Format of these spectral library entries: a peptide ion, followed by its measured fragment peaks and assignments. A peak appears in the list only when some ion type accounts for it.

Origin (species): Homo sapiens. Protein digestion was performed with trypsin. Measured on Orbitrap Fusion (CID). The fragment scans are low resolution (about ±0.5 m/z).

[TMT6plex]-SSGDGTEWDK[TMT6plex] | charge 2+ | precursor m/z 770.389
1) 376.4  33 y1
2) 404.2  7 b2
3) 491.4  4 y2
4) 576.3  70 b4
5) 577.2  12 b4 13C
6) 677.5  19 y3
7) 734.4  8 b6
8) 761.4  100 prec-H2O^2+
9) 806.3  5 y4
10) 964.5  45 y6
11) 1146.6  9 b9-H2O
12) 1164.6  44 b9
Certainty: 99%

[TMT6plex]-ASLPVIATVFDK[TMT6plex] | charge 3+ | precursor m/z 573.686
1) 376.3  5 y1
2) 377.4  1 y1 13C
3) 441.1  4 b7^2+
4) 482.8  5 b8-H2O^2+
5) 491.2  17 y2
6) 532.3  100 b9-H2O^2+
7) 541.5  54 b9^2+
8) 567.8  30 prec-H2O^3+
9) 605.8  2 b10-H2O^2+
10) 615.0  20 b10^2+
11) 638.6  79 y3
12) 672.4  3 b11^2+
13) 838.5  2 y5
Certainty: 99%

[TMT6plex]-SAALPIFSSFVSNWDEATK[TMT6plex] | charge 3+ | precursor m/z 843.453
1) 376.3  36 y1
2) 477.3  34 y2
3) 543.4  10 b9-H2O^2+
4) 548.3  15 y3
5) 572.4  45 b4
6) 616.8  69 b10-H2O^2+
7) 675.6  58 b11^2+
8) 677.3  9 y4
9) 718.8  26 b12^2+
10) 782.6  38 b6
11) 792.4  44 y5
12) 869.1  100 b14^2+
13) 929.5  10 b7
14) 978.5  24 y6
15) 991.0  15 b16^2+
16) 1026.4  16 b17^2+ or y16-H2O^2+
17) 1068.2  20 b18-H2O^2+
18) 1077.2  56 b18^2+
19) 1092.6  14 y7
20) 1179.6  29 y8
21) 1250.8  13 b10
22) 1251.7  9 b10 13C
23) 1278.7  16 y9
24) 1349.8  35 b11
Certainty: 99%